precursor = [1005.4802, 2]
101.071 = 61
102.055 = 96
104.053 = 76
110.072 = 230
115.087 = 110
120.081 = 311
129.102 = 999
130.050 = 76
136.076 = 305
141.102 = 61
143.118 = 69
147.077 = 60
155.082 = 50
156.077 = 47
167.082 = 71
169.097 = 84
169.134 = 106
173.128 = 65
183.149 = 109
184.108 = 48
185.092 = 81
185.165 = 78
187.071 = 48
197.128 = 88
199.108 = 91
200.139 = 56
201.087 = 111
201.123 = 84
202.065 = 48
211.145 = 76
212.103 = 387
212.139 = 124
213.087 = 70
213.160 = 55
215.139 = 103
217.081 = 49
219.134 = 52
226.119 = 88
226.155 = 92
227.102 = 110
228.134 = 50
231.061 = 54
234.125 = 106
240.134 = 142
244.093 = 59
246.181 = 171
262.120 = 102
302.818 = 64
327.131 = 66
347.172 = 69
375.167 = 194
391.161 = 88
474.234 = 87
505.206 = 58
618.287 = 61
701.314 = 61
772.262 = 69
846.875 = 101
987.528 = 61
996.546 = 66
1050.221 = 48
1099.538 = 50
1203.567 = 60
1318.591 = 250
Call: NFENLKGGDDLDPNYVLS - 90%
Bonds covered: 8 of 17 | Measured neutral mass: 2008.946 Da
Peaks accounted for:
101.071 = 61 "none"
102.055 = 96 "Imm-E"
104.053 = 76 "none"
110.072 = 230 "none"
115.087 = 110 "none"
120.081 = 311 "Imm-F"
129.102 = 999 "none"
130.050 = 76 "none"
136.076 = 305 "Imm-Y"
141.102 = 61 "none"
143.118 = 69 "none"
147.077 = 60 "none"
155.082 = 50 "none"
156.077 = 47 "none"
167.082 = 71 "none"
169.097 = 84 "none"
169.134 = 106 "none"
173.128 = 65 "none"
183.149 = 109 "none"
184.108 = 48 "none"
185.092 = 81 "none"
185.165 = 78 "none"
187.071 = 48 "none"
197.128 = 88 "none"
199.108 = 91 "none"
200.139 = 56 "none"
201.087 = 111 "none"
201.123 = 84 "y2-H2O"
202.065 = 48 "none"
211.145 = 76 "none"
212.103 = 387 "none"
212.139 = 124 "none"
213.087 = 70 "none"
213.160 = 55 "none"
215.139 = 103 "none"
217.081 = 49 "none"
219.134 = 52 "y2"
226.119 = 88 "none"
226.155 = 92 "none"
227.102 = 110 "none"
228.134 = 50 "none"
231.061 = 54 "none"
234.125 = 106 "a2"
240.134 = 142 "none"
244.093 = 59 "none"
246.181 = 171 "none"
262.120 = 102 "b2"
302.818 = 64 "none"
327.131 = 66 "int(DPN)"
347.172 = 69 "none"
375.167 = 194 "int(PNY)"
391.161 = 88 "b3"
474.234 = 87 "int(PNYV)"
505.206 = 58 "b4"
618.287 = 61 "b5"
701.314 = 61 "none"
772.262 = 69 "none"
846.875 = 101 "b15^2"
987.528 = 61 "none"
996.546 = 66 "none"
1050.221 = 48 "none"
1099.538 = 50 "none"
1203.567 = 60 "b11"
1318.591 = 250 "b12"

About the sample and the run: The sample is from Siniperca chuatsi. Experimental condition: material: fermented fish (Chouguiyu); treatment: spontaneous fermentation; time: 8 days fermentation; extract: peptide extract (0.01 M HCl, ethanol deproteinised). Proteolytic digestion was not part of the sample preparation. Which instrument and fragmentation? Q Exactive HF and HCD.